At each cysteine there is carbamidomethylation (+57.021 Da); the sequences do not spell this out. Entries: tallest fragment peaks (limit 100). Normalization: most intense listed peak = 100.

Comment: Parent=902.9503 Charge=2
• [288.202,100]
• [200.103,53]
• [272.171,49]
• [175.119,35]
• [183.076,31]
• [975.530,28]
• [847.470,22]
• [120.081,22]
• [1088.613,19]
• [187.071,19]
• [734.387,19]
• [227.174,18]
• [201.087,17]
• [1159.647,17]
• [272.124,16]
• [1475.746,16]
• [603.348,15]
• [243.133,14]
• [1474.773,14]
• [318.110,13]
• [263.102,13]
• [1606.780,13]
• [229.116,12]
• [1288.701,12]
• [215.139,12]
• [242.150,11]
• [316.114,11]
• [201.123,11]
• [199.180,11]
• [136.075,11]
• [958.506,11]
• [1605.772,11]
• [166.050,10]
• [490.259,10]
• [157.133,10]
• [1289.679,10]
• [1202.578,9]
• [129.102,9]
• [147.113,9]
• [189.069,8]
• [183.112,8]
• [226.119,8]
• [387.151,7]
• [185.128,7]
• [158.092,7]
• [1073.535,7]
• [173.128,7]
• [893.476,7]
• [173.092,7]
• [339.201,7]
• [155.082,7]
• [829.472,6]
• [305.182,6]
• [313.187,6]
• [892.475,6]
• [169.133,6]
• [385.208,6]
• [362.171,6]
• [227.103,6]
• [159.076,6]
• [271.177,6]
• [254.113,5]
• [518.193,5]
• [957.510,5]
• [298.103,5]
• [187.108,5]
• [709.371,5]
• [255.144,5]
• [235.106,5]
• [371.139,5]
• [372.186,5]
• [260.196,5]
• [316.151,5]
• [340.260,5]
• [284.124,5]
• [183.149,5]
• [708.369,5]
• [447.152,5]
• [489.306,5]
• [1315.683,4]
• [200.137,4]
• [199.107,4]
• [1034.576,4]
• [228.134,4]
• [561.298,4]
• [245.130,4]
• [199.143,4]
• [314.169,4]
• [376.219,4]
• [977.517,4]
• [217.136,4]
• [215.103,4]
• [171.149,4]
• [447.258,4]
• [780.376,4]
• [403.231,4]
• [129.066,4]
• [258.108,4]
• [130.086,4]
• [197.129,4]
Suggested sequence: AQMGEEALQLMLSDLR
Confidence: 0.99
Alternatives: none
Theoretical neutral mass: 1803.8859 Da
Share of listed intensity explained: 55%
Protein: Periplasmic chaperone PpiD (ppiD, B4EU57)
Order taken from the database: A1-Q2
Peak assignments: y2 = 288.202; b2 = 200.103; y1 = 175.119; b2-NH3 = 183.076; y8 = 975.530; y7 = 847.470; y9 = 1088.613; int GE = 187.071; y6 = 734.387; y10 = 1159.647; y5 = 603.348; y13 = 1474.773; int MGE = 318.110; int DL = 229.116; y11 = 1288.701; int LQ = 242.150; int GEE = 316.114; int LS = 201.123; y8-NH3 = 958.506; y4 = 490.259; int AL-CO = 157.133; int MG = 189.069; int LS-H2O = 183.112; int GEEA = 387.151; int AL = 185.128; y1-NH3 = 158.092; int LS-CO = 173.128; y7-H2O = 829.472; int ALQ = 313.187; int GE-CO = 159.076; y2-NH3 = 271.177; y8-H2O = 957.510; int GEE-H2O = 298.103; y12²⁺ = 709.371; b4-NH3 = 371.139; int LSD = 316.151; int MGEE = 447.152; int LM = 245.130; int EAL = 314.169; int LM-CO = 217.136; y3 = 403.231
Probable second peptide in the scan: EAAIQVSNVAIFNAATGK, 2+, precursor 902.48. Ions: y1 = 147.113; b2 = 201.087; b3 = 272.124; y3 = 305.182; y4 = 376.219; b4 = 385.208; y5 = 447.258; y6 = 561.298; y7 = 708.369

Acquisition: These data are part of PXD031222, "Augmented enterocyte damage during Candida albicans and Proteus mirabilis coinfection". The study covers Candida albicans and Proteus mirabilis HI4320. Recorded for this sample: strain: HI4320; medium: KBM cell culture medium; treatment: none (unconditioned medium); time: 5 h. Digestion: trypsin. Tandem mass spectra were obtained on Q Exactive HF.